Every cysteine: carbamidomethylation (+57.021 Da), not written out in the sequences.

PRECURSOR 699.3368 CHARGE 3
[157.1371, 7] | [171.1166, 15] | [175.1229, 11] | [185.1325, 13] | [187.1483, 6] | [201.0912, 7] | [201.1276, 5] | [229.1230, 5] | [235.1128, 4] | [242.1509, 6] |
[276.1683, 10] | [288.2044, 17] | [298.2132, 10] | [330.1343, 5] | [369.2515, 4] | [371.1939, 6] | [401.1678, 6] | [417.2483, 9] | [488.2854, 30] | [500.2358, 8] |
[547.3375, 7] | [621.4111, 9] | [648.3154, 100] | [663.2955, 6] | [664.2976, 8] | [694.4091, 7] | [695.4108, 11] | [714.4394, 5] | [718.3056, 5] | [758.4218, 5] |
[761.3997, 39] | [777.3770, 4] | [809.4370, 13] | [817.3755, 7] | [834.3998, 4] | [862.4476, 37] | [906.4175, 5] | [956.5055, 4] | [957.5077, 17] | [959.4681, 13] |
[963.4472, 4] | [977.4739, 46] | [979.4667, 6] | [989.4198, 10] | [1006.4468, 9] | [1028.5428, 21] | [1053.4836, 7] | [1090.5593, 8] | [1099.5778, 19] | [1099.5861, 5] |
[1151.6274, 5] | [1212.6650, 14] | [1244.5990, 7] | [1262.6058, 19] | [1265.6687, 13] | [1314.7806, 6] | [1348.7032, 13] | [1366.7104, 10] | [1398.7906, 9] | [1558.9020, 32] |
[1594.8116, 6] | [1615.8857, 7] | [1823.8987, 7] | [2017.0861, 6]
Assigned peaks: y2 +LR 288.2044 | y3 +E 417.2483 | y4 +A 488.2854 | y5 +C 648.3154 | y6 +L 761.3997 | y7 +T 862.4476 | y8 +D 977.4739 | y9 +I 1090.5593 | y11 +GD 1262.6058 | y16++ 963.4472 | b3 +VAA 242.1509 | b4 +E 371.1939 | b5 +E 500.2358 | b6 +Y 663.2955 | b7 +K[+43.0058] 834.3998 | b9 +GD 1006.4468 | y8-H2O 959.4681 | y11-H2O 1244.5990 | b7-NH3 817.3755 | b9-NH3 989.4198 | AAEE internal 401.1678
Likeliest peptide: VAAEEYK[+43.0058]GDIDTLCAELR
Estimated confidence: probable
Modified residues: carbamylation on K7; Calculated mass: 2094.9892 Da; Precursor mass error: -0.3 ppm; Explained intensity: 50%; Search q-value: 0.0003; Protein: SEC-C domain-containing protein (HWQ14_16325, A0A7H8UI14); Residues: 425-442; Measured neutral mass: 2094.989 Da; Stretches of unproven order: V1-A2, G8-D9, L17-R18

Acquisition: Sample: Enterobacter cloacae. The proteins underwent trypsin digestion. MS/MS acquired on Q Exactive Plus. Fragment m/z values are singly charged equivalents where a charge could be assigned, and as recorded otherwise.